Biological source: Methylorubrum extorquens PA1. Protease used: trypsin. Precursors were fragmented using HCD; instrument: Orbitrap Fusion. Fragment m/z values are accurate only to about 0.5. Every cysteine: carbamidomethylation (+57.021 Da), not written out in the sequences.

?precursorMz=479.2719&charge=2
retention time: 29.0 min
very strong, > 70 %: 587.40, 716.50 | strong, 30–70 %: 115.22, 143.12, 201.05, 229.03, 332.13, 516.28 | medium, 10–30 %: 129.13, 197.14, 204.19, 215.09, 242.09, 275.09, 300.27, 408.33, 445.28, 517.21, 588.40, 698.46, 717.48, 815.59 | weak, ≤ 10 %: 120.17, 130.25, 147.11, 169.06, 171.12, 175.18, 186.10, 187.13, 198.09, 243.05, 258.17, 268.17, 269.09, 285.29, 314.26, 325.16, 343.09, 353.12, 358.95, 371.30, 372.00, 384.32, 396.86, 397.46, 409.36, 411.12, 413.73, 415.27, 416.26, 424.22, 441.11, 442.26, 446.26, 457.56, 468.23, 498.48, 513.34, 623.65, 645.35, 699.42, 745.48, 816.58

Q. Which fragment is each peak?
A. [(147.11, "y1 +K"), (204.19, "y2 +G"), (275.09, "y3 +A"), (332.13, "y4 +G"), (445.28, "y5 +L"), (516.28, "y6 +A"), (587.40, "y7 +A"), (716.50, "y8 +E"), (815.59, "y9 +V"), (408.33, "y9²⁺"), (143.12, "b2 +AA"), (242.09, "b3 +V"), (371.30, "b4 +E"), (442.26, "b5 +A"), (513.34, "b6 +A"), (129.13, "y1-H2O"), (186.10, "y2-H2O"), (258.17, "y3-NH3"), (314.26, "y4-H2O"), (698.46, "y8-H2O"), (353.12, "b4-H2O"), (424.22, "b5-H2O"), (115.22, "a2"), (446.26, "y5 13C"), (517.21, "y6 13C"), (588.40, "y7 13C"), (717.48, "y8 13C"), (816.58, "y9 13C")]

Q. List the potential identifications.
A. {"AAVEAALGAGK": 0.99}

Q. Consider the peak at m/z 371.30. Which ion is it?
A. The signal at m/z 371.30 corresponds to b4, namely the first 4 residues (AAVE), charge 1+.